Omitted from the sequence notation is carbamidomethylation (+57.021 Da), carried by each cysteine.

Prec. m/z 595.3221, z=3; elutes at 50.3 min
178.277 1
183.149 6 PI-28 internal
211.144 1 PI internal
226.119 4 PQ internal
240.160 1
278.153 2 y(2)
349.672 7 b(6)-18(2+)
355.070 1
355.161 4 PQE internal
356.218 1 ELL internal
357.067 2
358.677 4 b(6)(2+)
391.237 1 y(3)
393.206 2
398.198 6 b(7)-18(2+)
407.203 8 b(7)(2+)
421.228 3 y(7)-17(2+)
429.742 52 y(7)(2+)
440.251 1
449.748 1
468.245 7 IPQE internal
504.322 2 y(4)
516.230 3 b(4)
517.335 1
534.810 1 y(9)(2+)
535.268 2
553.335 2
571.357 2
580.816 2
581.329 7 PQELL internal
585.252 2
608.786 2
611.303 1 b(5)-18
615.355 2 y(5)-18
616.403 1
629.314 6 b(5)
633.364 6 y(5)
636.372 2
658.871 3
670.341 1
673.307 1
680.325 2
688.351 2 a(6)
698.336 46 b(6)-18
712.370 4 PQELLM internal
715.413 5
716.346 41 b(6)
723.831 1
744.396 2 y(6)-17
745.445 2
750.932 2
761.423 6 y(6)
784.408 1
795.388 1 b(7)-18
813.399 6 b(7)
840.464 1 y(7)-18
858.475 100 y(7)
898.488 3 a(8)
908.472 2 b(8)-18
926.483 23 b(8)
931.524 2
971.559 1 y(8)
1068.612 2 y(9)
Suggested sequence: KEEEISPIPQELLMK
Match confidence: secure
Formula: C79H134N18O26S | Theoretical neutral mass: 1782.9437 Da | Share of listed intensity explained: 89% | Bonds covered: 10 of 14 | Species: Saccharomyces cerevisiae

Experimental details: The sample derives from Saccharomyces cerevisiae. Sample conditions: run type: fraction series; material: purified MCM2-7 double hexamer-Sld3/Sld7 protein complex; treatment: BS3 crosslinking; dose: 5 mM BS3; extract: tryptic peptides, size exclusion enriched crosslinked peptides; fraction: SEC fraction 8. The sample was digested using trypsin. The data come from Orbitrap Fusion Lumos.